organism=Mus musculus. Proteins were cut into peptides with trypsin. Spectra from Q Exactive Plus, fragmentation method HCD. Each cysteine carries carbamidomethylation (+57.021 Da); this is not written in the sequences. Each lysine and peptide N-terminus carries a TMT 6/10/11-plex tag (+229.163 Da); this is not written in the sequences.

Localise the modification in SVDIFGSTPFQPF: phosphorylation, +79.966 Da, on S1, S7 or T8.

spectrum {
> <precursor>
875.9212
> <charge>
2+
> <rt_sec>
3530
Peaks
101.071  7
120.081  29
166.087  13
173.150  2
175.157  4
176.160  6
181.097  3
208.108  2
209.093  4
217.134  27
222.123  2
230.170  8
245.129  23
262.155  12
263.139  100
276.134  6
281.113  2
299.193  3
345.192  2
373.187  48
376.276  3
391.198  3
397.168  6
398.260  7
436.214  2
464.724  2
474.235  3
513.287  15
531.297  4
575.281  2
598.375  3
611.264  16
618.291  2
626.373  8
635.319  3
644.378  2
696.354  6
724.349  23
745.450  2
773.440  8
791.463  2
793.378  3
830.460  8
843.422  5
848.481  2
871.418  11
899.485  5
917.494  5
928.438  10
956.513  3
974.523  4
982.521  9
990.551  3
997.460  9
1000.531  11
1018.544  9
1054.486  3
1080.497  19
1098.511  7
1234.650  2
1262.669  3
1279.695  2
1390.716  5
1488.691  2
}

Site = S1; peptide = S[+79.9663]VDIFGSTPFQPF. The ion evidence from b3 at 611.264, b4 at 724.349 and b5 at 871.418 matches a modified S1 and not a modification on S7. The signal assigned to b3 at 611.264, b4 at 724.349 and b5 at 871.418 is compatible with S1 and not with T8.

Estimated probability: 0.99
What each peak is: 101.071 [imm. Q], 120.081 [imm. F], 166.087 [y1], 230.170 [cleaved tag], 245.129 [y2-18], 263.139 [y2], 276.134 [FQ internal], 373.187 [y3-18], 391.198 [y3], 397.168 [b1], 398.260 [b2-98], 474.235 [TPFQ internal], 513.287 [b3-98], 611.264 [b3], 618.291 [y5-17], 626.373 [b4-98], 635.319 [y5], 696.354 [a4], 724.349 [b4], 773.440 [b5-98], 830.460 [b6-98], 843.422 [a5], 871.418 [b5], 917.494 [b7-98], 928.438 [b6], 997.460 [b7-18], 1018.544 [b8-98], 1098.511 [b8-18], 1262.669 [b10-98], 1390.716 [b11-98], 1488.691 [b11]